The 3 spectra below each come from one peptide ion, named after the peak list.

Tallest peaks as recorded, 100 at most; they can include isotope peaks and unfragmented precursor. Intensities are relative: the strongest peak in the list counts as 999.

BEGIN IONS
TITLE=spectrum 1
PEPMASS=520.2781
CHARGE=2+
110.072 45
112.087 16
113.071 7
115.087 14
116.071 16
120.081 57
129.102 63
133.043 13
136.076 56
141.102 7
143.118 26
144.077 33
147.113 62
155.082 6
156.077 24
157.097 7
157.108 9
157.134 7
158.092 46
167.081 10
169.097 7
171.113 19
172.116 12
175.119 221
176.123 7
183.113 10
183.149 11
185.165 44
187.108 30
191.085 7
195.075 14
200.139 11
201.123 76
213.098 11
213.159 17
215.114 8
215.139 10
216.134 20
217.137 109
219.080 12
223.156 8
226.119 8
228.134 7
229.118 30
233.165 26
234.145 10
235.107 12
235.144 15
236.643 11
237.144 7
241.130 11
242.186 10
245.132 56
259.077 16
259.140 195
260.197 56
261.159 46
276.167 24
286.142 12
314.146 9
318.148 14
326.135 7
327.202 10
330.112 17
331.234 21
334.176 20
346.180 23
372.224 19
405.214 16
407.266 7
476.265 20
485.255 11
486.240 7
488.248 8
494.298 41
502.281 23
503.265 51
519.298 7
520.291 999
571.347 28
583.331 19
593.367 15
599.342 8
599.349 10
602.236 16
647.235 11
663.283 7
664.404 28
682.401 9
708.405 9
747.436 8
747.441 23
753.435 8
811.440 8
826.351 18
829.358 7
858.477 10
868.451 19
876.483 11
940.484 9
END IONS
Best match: VEM[Oxidation]AVYALK
Match confidence: 0.99
Close rivals: n/a
Elemental formula: C47H78N10O14S; Mass error: -0.3 ppm; Observed mass: 1038.542 Da; Order taken from the database: none
Fragment assignments: 201.123 (a2), 129.102 (y1-H2O), 147.113 (y1), 136.076 (Y immonium), 260.197 (y2), 494.298 (y4), 229.118 (b2), 664.404 (y6), 747.441 (y7-CH4SO), 331.234 (y3), 593.367 (y5), 876.483 (y8-CH4SO), 242.186 (y2-H2O), 940.484 (y8), 811.440 (y7)

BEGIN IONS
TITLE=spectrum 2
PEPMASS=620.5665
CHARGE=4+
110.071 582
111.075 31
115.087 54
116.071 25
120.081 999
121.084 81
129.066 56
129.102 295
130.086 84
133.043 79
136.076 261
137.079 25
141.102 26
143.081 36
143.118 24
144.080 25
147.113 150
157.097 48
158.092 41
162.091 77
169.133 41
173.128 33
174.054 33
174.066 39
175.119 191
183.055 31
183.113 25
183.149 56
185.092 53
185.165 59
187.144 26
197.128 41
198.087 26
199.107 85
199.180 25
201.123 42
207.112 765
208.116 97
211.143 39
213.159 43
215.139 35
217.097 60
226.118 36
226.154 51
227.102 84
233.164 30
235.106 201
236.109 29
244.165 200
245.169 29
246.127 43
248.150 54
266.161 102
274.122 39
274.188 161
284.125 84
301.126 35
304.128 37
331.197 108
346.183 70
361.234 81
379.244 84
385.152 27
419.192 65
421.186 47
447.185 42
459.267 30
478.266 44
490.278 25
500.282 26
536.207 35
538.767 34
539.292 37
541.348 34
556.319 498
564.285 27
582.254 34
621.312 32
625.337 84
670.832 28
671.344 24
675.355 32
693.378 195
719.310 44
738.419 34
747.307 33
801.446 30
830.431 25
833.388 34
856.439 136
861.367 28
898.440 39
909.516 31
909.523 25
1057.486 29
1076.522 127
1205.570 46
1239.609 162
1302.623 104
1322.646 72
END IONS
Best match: HKLPVEPAHDDTIQC[Carbamidomethyl]LFFSPK
Match confidence: 0.99
Close rivals: n/a
Elemental formula: C113H171N29O32S; Mass error: +0.1 ppm; Observed mass: 2478.237 Da; Order taken from the database: H1-K2, P4-D11, I13-Q14
Fragment assignments: 120.081 (F immonium), 110.071 (H immonium), 129.102 (y1-H2O), 244.165 (y2), 1239.609 (b11), 147.113 (y1), 331.197 (y3), 266.161 (b2), 130.086 (y1-NH3), 625.337 (y5), 379.244 (b3), 361.234 (b3-H2O), 121.084 (F immonium 13C), 133.043 (C(cam) immonium), 1322.646 (b12-H2O), 248.150 (b2-H2O), 226.154 (y2-H2O), 157.097 (y3-H2O++), 421.186 (internal C[Carbamidomethyl]LF), 478.266 (y4), 898.440 (y7), 536.207 (internal PAHDD), 738.419 (y6), 111.075 (H immonium 13C), 459.267 (b4-NH3), 245.169 (y2 13C), 670.832 (b12++)

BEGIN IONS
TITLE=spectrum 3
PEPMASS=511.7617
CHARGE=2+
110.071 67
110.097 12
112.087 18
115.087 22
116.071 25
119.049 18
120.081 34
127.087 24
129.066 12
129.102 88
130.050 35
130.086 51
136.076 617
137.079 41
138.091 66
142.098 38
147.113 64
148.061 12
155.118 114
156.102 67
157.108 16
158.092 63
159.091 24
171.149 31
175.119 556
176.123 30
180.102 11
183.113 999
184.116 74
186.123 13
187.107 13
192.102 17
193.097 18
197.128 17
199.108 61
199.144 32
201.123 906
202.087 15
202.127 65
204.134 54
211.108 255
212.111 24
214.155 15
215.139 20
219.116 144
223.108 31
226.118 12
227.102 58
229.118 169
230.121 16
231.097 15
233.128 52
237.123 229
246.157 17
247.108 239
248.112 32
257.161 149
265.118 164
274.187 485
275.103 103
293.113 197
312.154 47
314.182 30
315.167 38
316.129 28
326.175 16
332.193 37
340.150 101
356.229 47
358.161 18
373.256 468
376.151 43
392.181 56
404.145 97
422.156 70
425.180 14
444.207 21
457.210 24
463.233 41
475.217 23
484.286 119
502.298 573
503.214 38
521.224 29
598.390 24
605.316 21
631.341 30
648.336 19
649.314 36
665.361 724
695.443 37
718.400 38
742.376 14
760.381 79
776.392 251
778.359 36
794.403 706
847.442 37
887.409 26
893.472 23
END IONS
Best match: EVEYEVVR
Match confidence: 0.99
Close rivals: n/a
Elemental formula: C45H71N11O16; Mass error: +0.8 ppm; Observed mass: 1021.509 Da; Order taken from the database: none
Fragment assignments: 201.123 (a2), 665.361 (y5), 794.403 (y6), 136.076 (Y immonium), 502.298 (y4), 175.119 (y1), 274.187 (y2), 373.256 (y3), 211.108 (b2-H2O), 776.392 (y6-H2O), 293.113 (internal EY), 229.118 (b2), 265.118 (internal EY-CO), 257.161 (y2-NH3), 484.286 (y4-H2O), 275.103 (internal EY-H2O), 340.150 (b3-H2O), 404.145 (internal EYE-H2O), 422.156 (internal EYE), 202.127 (a2 13C), 158.092 (y1-NH3), 392.181 (internal VEY), 356.229 (y3-NH3), 137.079 (Y immonium 13C), 503.214 (b4-H2O), 199.144 (internal VV), 171.149 (internal VV-CO), 176.123 (y1 13C), 521.224 (b4), 212.111 (b2-H2O 13C), 893.472 (y7), 648.336 (y5-NH3), 112.087 (R-NH3 immonium), 358.161 (b3), 230.121 (b2 13C), 157.108 (y1-H2O)

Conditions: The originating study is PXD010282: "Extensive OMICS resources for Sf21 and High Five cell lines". Species in the dataset: Spodoptera frugiperda and Trichoplusia ni. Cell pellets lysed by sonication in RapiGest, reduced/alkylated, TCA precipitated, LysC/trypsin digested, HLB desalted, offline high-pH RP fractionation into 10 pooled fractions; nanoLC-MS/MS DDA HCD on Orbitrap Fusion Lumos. Enzyme used for proteolysis: trypsin. Processing: isotope clusters collapsed and converted to charge 1; other peaks left as measured.